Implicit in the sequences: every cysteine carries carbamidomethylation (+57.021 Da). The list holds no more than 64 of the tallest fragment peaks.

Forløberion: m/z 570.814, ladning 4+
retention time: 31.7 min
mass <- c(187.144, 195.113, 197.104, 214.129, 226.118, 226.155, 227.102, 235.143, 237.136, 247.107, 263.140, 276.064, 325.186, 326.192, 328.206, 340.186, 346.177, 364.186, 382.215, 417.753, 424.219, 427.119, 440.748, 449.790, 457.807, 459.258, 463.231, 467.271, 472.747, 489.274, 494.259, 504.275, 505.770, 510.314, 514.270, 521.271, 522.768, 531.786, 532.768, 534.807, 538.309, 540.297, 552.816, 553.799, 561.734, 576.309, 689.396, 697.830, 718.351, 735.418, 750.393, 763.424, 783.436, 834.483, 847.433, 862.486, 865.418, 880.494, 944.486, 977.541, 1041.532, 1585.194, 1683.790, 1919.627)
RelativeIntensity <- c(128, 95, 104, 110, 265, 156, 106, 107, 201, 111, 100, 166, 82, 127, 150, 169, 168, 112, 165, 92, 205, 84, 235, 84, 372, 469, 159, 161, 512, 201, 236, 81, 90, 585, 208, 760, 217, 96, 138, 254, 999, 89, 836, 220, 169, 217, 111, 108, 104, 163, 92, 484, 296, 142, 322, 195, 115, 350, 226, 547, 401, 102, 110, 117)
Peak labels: y7 (847.433), y7++ (424.219), y8 +P (944.486), y8++ (472.747), y9 +P (1041.532), y9++ (521.271), b2 +GR (214.129), b4 +PK(fo) (467.271), b5 +A (538.309), b7 +PQ (763.424), b7++ (382.215), b8 +V (862.486), y7-CH4SO (783.436), y8-CH4SO (880.494), y8-CH4SO++ (440.748), y9-CH4SO (977.541), y9-CH4SO++ (489.274), b2-NH3 (197.104), b9-H2O++ (504.275), a5 (510.314), internal PK(fo)A (325.186), internal VYT-H2O (346.177), internal VYT (364.186)
Sequence: GRPK(fo)APQVYTIPPPKEQM(ox)AK (40%)

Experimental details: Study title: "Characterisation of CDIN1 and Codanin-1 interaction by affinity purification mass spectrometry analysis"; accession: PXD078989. Origin (species): Homo sapiens. FLAG-M2 magnetic bead immunoprecipitation; on-bead urea denaturation, TCEP reduction, chloroacetamide alkylation, LysC/trypsin digestion, C18 stage tip cleanup (SP3 for detergent-containing samples); LC-MS/MS on Q Exactive. Recorded for this sample: strain: HUDEP-2. Proteins were cut into peptides with trypsin. Mass spectrometer: Q Exactive. Fragmentation method: HCD.